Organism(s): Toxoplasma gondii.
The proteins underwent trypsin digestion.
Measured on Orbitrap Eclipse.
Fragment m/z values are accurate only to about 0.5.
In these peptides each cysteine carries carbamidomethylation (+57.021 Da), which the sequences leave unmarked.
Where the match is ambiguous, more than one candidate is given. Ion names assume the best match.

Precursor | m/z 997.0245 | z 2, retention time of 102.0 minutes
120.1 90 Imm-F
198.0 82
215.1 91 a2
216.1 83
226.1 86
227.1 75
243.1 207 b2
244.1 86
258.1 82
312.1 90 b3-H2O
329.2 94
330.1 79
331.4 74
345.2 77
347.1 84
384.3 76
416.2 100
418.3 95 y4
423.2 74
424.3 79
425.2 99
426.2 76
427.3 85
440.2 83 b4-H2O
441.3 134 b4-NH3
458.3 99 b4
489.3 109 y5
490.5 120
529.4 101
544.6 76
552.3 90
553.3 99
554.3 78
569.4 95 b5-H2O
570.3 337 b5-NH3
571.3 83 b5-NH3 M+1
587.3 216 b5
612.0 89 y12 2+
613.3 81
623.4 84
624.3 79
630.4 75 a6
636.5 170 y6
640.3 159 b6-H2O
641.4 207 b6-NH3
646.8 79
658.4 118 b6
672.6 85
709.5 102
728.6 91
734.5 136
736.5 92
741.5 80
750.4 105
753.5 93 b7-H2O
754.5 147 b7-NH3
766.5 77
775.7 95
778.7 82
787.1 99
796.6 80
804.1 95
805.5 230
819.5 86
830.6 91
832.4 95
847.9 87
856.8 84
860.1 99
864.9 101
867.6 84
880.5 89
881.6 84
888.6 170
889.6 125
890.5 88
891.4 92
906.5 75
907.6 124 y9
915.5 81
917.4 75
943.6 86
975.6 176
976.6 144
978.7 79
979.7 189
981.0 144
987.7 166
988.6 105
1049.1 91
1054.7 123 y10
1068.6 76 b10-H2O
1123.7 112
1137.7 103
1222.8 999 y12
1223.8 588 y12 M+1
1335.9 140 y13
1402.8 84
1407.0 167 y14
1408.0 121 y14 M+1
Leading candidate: QNSQEALPAFSALFATVAK
Estimated probability: 99%
Modified residues: none
Elemental formula: C90H141N23O28
Monoisotopic mass: 1992.0316 Da
Share of listed intensity explained: 43%
Bond coverage: 10 of 18
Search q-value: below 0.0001
Protein: Transmembrane protein (TGME49_209170, A0A125YYQ0)
Location: 229-247
Species: Toxoplasma gondii
Observed mass: 1992.034 Da
Order taken from the database: Q1-N2, S3-Q4, P8-A9, S11-L13, T16-K19